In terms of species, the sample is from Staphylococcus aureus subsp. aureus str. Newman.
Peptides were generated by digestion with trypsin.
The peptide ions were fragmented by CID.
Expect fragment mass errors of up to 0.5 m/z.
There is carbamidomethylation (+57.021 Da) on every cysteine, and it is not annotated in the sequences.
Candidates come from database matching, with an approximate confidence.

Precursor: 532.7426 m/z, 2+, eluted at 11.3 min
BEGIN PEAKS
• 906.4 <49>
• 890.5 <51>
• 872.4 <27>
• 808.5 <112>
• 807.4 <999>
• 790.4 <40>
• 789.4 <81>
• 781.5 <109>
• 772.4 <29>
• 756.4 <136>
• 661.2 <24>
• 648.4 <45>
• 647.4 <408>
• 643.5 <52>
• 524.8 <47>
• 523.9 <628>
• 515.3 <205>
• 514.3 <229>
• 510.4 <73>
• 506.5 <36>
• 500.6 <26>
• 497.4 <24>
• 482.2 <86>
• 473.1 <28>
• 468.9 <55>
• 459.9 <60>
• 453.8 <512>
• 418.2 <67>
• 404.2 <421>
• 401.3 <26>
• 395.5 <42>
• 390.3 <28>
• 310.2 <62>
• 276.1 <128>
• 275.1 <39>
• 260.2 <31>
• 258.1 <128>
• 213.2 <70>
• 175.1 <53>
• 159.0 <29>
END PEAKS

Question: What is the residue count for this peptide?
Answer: The peptide is 9 residues long.

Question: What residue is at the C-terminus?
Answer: R (arginine).

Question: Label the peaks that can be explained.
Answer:
- y1, 175.1
- y2, 276.1
- y3, 404.2
- y5, 647.4
- y6, 807.4
- y7, 906.4
- y7(2+), 453.8
- y8(2+), 482.2
- b2, 159.0
- b3, 258.1
- b4, 418.2
- b6, 661.2
- b7, 789.4
- b8, 890.5
- y4-18, 514.3
- b7-17, 772.4
- b8-18, 872.4
- a4, 390.3
- precursor-18(2+), 523.9
- y5+i, 648.4
- y6+i, 808.5

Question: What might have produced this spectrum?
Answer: TGVCDQQTR
Assignment confidence: 0.99

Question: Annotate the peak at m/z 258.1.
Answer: m/z: 258.1 | Ion: b3 | Description: the first 3 residues (TGV), charge 1+

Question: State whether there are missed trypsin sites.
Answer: Zero.

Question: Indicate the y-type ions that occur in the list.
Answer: y1, y2, y3, y5, y6, y7 and y8.

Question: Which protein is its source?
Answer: Thiol peroxidase (tpx, P66954), residues 57 to 65.